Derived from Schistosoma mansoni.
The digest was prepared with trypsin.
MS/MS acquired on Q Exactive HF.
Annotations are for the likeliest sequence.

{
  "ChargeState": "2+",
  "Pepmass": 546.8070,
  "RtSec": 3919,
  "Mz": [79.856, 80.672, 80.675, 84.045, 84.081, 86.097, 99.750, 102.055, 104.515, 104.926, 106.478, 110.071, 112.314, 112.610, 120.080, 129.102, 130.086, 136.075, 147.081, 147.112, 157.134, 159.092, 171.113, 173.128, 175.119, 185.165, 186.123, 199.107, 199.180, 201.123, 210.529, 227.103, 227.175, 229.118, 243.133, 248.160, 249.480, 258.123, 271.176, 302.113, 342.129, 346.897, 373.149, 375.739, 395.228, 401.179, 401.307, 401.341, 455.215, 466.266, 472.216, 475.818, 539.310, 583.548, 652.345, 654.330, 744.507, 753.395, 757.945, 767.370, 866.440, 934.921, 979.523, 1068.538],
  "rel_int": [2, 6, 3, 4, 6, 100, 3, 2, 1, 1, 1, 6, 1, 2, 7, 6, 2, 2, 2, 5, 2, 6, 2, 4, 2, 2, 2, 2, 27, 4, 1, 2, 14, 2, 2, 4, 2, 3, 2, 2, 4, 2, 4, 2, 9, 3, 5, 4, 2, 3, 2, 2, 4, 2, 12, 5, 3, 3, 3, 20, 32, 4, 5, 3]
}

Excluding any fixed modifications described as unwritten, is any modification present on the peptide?
Negative.

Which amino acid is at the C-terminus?
Lysine, symbol K.

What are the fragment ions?
  84.081 imm K-NH3
  86.097 imm L/I
  120.080 imm F
  129.102 y1-H2O
  130.086 y1-NH3
  147.112 y1
  159.092 imm W
  199.180 a2
  227.175 b2
  248.160 y2
  258.123 int WA
  302.113 int DW
  373.149 int DWA
  395.228 y3
  401.179 int VDW
  466.266 y4
  472.216 int VDWA
  652.345 y5
  767.370 y6
  866.440 y7
  979.523 y8

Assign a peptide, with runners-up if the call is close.
ILVDWAFTK, 0.99

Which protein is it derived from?
RNA-binding protein 8A (G4VF55), residues 108 to 116.

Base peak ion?
Peak at m/z 86.097, assigned imm L/I: the immonium ion of leucine or isoleucine.